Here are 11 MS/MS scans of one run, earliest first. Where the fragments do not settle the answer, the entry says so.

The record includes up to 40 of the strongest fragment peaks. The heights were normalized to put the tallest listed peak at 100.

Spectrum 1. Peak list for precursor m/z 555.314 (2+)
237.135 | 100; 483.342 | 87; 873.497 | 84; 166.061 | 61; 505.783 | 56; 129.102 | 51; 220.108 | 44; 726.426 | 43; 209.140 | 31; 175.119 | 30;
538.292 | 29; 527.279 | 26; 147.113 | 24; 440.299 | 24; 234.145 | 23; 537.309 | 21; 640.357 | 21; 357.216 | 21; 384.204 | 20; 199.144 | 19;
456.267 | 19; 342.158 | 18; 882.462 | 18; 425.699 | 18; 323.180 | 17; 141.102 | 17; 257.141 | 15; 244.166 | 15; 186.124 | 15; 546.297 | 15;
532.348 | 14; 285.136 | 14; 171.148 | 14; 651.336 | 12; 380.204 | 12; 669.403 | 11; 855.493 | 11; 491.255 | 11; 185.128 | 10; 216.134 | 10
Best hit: VHFGHK[Carbamidomethyl]LSK
Conf.: 70%
Interpreted peaks: y1-H2O (129.10) | y1 (147.11) | a2 (209.14) | y2-H2O (216.13) | y2 (234.15) | b2 (237.14) | int. HFG (342.16) | int. GHK[Carbamidomethyl] (380.20) | b3 (384.20) | y8++ (505.78) | y4 (532.35) | y5 (669.40) | y6 (726.43) | y7-H2O (855.49) | y7 (873.50)

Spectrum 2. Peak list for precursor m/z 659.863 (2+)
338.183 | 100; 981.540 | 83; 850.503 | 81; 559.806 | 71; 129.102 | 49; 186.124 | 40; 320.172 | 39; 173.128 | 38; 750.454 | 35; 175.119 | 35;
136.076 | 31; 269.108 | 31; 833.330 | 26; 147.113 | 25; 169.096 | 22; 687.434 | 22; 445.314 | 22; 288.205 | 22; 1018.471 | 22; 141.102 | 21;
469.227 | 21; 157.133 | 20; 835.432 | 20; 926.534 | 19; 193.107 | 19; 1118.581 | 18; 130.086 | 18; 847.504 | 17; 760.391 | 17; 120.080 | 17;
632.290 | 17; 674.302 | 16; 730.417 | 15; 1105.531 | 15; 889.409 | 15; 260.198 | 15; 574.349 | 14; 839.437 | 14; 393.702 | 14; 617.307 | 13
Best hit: SLHMYLEK[Carbamidomethyl]LK
Conf.: 75%
Interpreted peaks: y1-H2O (129.10) | y1-NH3 (130.09) | Y immonium (136.08) | y1 (147.11) | a2 (173.13) | y2 (260.20) | int. HM (269.11) | b3-H2O (320.17) | b3 (338.18) | y3 (445.31) | b4 (469.23) | y8++ (559.81) | y4 (574.35) | b5 (632.29) | y5 (687.43) | y6 (850.50) | y7 (981.54) | y8 (1118.58)

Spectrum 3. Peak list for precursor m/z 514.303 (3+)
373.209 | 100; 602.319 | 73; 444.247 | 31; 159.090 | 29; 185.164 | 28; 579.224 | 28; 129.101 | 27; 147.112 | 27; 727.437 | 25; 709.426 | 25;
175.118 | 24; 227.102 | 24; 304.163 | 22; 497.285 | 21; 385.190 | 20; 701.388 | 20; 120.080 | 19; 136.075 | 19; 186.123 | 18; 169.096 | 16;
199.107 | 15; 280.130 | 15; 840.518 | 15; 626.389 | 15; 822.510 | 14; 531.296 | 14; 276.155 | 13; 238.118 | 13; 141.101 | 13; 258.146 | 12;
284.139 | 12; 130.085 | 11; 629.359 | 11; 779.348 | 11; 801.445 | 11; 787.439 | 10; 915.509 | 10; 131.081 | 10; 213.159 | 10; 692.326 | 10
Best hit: VLEK[Carbamidomethyl]VTLVSAAPEK
Conf.: 70%
Interpreted peaks: y1-H2O (129.10) | y1-NH3 (130.09) | int. AP-CO (141.10) | y1 (147.11) | int. AP (169.10) | a2 (185.16) | int. PE-CO (199.11) | b2 (213.16) | int. PE (227.10) | y5++ (258.15) | y2 (276.16) | y3 (373.21) | y4 (444.25) | y6 (602.32) | b5 (626.39) | y7 (701.39) | b6-H2O (709.43) | b6 (727.44) | b7-H2O (822.51) | b7 (840.52) | y9 (915.51)

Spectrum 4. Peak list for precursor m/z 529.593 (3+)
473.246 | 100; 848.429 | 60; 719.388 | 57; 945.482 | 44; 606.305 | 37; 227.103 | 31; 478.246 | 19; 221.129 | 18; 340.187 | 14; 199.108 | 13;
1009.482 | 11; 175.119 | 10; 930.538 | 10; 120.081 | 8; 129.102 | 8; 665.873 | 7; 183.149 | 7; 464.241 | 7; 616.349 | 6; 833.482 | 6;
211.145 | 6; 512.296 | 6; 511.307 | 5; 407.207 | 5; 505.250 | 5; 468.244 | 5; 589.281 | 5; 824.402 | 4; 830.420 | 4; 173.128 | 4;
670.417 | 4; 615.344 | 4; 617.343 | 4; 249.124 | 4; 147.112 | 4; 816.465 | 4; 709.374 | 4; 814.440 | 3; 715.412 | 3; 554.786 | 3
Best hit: TFETVGQDK[Carbamidomethyl]WYR
Conf.: 40%
Interpreted peaks: F immonium (120.08) | y1 (175.12) | a2 (221.13) | b2 (249.12) | y7++ (505.25) | y8++ (554.79) | y4 (709.37) | y5 (824.40) | y7 (1009.48)

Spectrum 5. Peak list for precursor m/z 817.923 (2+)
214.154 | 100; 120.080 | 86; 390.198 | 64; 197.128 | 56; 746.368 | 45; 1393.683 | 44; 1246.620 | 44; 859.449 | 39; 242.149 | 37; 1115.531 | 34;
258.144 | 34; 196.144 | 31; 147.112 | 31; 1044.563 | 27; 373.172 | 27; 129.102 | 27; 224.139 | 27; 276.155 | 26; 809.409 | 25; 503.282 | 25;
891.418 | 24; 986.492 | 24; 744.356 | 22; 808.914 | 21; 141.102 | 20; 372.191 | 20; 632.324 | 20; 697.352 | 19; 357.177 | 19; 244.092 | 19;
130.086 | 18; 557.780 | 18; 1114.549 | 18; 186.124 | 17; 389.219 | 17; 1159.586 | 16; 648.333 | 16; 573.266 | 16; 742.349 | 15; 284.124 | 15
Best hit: QLFSDK[Carbamidomethyl]LNEINEK
Conf.: 75%
Interpreted peaks: F immonium (120.08) | y1-H2O (129.10) | y1-NH3 (130.09) | y1 (147.11) | a2 (214.15) | b2-H2O (224.14) | b2 (242.15) | int. NE (244.09) | y2-H2O (258.14) | y2 (276.16) | int. LNE (357.18) | b3-NH3 (372.19) | y3-NH3 (373.17) | b3 (389.22) | y3 (390.20) | y4 (503.28) | b9-H2O++ (557.78) | b5-H2O (573.27) | y5 (632.32) | y11++ (697.35) | y6 (746.37) | precursor-H2O++ (808.91) | precursor-NH3++ (809.41) | y7 (859.45) | b8-NH3 (986.49) | y8 (1044.56) | b9-H2O (1114.55) | b9-NH3 (1115.53) | y9 (1159.59) | y10 (1246.62) | y11 (1393.68)

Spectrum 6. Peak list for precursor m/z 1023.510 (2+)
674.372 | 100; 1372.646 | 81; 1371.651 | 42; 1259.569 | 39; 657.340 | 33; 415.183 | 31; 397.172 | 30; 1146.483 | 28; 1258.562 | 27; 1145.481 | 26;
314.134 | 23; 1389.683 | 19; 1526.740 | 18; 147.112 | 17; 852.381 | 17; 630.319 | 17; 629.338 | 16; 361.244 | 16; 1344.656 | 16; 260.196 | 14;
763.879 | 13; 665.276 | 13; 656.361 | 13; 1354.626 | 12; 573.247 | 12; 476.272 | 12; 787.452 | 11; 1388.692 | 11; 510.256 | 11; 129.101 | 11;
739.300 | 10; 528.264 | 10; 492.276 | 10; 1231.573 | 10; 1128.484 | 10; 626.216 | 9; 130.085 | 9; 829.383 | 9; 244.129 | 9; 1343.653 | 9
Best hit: KDYLHGDNSDIIPTDTIK selected as M+1
Conf.: 55%
Next best: KDYLHGDN[Deamidated]SDIIPTDTIK (20%)
Interpreted peaks for the first candidate: y1-H2O (129.10) | y1-NH3 (130.09) | y1 (147.11) | b2 (244.13) | y2 (260.20) | int. PTD (314.13) | y3 (361.24) | int. PTDT (415.18) | y4 (476.27) | int. PTDTI (528.26) | b10++ (573.25) | a5 (629.34) | y6-H2O (656.36) | b5 (657.34) | y6 (674.37) | y7 (787.45) | b7 (829.38) | b10 (1145.48) | b10 isotope (1146.48) | b11 (1258.56) | b11 isotope (1259.57) | a12 (1343.65) | a12 isotope (1344.66) | b12-NH3 (1354.63) | b12 (1371.65) | b12 isotope (1372.65) | y13 (1388.69) | y13 isotope (1389.68)

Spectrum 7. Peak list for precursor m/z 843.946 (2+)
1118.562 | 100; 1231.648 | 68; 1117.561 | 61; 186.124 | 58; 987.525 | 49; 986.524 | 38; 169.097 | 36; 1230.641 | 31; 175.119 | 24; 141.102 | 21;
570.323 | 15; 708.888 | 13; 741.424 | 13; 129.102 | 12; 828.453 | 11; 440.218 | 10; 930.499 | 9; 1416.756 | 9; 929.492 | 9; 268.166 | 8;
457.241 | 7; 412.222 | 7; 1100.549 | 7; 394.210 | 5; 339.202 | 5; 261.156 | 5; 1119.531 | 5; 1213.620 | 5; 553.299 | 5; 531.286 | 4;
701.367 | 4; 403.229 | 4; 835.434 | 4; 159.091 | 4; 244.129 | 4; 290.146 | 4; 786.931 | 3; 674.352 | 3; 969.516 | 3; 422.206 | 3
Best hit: NGVK[Carboxymethyl]IMGTSPLQIDR
Conf.: 75%
Interpreted peaks: y1 (175.12) | y2 (290.15) | int. PLQ (339.20) | y3 (403.23) | b4-NH3 (440.22) | b4 (457.24) | y4 (531.29) | b5-NH3 (553.30) | b5 (570.32) | b6 (701.37) | y12++ (708.89) | y6 (741.42) | y14++ (786.93) | y7 (828.45) | precursor-NH3++ (835.43) | y8 (929.49) | y8 isotope (930.50) | y9-NH3 (969.52) | y9 (986.52) | y10-NH3 (1100.55) | y10 (1117.56) | y11-NH3 (1213.62) | y11 (1230.64) | y12 (1416.76)

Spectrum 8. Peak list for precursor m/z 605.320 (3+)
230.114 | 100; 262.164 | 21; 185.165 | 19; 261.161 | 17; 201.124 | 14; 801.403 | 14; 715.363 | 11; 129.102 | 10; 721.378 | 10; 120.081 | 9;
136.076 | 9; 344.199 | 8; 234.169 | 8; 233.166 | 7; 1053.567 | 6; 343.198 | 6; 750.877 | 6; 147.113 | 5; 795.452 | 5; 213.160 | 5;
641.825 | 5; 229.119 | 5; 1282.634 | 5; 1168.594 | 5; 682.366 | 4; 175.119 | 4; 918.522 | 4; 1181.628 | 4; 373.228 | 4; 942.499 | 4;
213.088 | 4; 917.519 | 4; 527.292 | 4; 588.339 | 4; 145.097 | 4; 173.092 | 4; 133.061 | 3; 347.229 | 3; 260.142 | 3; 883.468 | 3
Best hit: VITAFNDGLNH[Carbamidomethyl]LDSLK
Conf.: 65%
Next best: VITAFNDGLNHLD[Carbamidomethyl]SLK (10%)
Interpreted peaks for the first candidate: F immonium (120.08) | y1-H2O (129.10) | y1 (147.11) | a2 (185.17) | b2 (213.16) | y3 (347.23) | y9++ (527.29) | y11++ (641.83) | y12++ (715.36) | y13++ (750.88) | y14++ (801.40) | y7 (883.47) | y9 (1053.57) | y10 (1168.59) | y11 (1282.63)

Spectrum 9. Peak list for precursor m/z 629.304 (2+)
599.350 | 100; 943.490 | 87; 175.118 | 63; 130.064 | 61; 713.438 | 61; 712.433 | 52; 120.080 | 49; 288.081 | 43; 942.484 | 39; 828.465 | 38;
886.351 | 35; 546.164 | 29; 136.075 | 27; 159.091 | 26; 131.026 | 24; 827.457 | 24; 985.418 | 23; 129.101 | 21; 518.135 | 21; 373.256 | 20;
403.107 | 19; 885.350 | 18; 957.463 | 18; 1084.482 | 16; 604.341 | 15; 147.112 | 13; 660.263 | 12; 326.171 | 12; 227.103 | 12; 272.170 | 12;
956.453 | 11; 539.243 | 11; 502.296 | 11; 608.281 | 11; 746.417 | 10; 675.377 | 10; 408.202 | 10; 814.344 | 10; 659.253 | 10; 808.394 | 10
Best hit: unidentified

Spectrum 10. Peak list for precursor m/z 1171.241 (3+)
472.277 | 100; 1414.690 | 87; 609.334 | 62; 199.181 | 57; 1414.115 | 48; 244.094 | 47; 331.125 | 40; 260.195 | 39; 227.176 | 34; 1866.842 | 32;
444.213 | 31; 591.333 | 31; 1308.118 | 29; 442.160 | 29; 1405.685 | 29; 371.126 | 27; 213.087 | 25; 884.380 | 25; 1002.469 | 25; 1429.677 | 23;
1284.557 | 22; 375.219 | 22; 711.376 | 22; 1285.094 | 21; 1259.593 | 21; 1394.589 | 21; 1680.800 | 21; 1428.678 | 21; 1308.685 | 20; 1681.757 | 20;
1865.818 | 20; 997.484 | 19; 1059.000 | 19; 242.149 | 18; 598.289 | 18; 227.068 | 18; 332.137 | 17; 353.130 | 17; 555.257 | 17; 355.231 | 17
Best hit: LLQDSGAPDGTLNIIHGQHDAVN[Deamidated]FIC[Carbamidomethyl]DHPDIK
Conf.: 75%
Interpreted peaks: a2 (199.18) | int. PD (213.09) | b2 (227.18) | int. LQ (242.15) | int. QD (244.09) | y2 (260.20) | int. QDS (331.13) | b3 (355.23) | y3 (375.22) | y4 (472.28) | y5-H2O (591.33) | y5 (609.33) | y7 (884.38) | y8 (997.48) | y17++ (1002.47) | y18++ (1059.00) | y10 (1259.59) | y23++ (1308.12) | y25-NH3++ (1405.69) | y12 (1429.68) | y14 (1681.76) | y16 (1866.84)

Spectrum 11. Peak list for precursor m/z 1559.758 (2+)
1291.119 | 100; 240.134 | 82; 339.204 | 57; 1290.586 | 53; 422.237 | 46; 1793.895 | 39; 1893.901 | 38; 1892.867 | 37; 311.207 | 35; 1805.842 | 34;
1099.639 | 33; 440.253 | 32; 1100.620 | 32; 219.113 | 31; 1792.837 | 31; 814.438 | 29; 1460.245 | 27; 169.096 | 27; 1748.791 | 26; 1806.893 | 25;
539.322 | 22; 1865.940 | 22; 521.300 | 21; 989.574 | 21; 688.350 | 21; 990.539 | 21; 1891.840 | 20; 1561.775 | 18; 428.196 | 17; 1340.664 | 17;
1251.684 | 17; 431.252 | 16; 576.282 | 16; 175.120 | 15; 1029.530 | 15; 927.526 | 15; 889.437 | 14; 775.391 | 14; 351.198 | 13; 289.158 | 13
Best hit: TVPAAVPGIC[Carbamidomethyl]FLSGGMSEEDATLN[Deamidated]LNAINR
Conf.: 30%
Next best: TVPAAVPGIC[Carbamidomethyl]FLSGGMSEEDATLNLN[Deamidated]AINR (20%); TVPAAVPGIC[Carbamidomethyl]FLSGGMSEEDATLNLNAIN[Deamidated]R (10%)
Interpreted peaks for the first candidate: y1 (175.12) | int. PAA (240.13) | y2 (289.16) | int. VPAA (339.20) | b4-H2O (351.20) | b5-H2O (422.24) | int. PGIC[Carbamidomethyl] (428.20) | b5 (440.25) | b6-H2O (521.30) | b6 (539.32) | int. PGIC[Carbamidomethyl]FL (688.35) | y10 (1100.62) | y24++ (1290.59) | y16 (1748.79) | y17 (1805.84) | y18 (1892.87)

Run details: Taxonomy: Mus musculus. Sample conditions: material: liver; extract: carbamyl-lysine peptide immunoenrichment. Protease for the digest: trypsin. The instrument in this experiment was Orbitrap Fusion Lumos; ions were fragmented by HCD.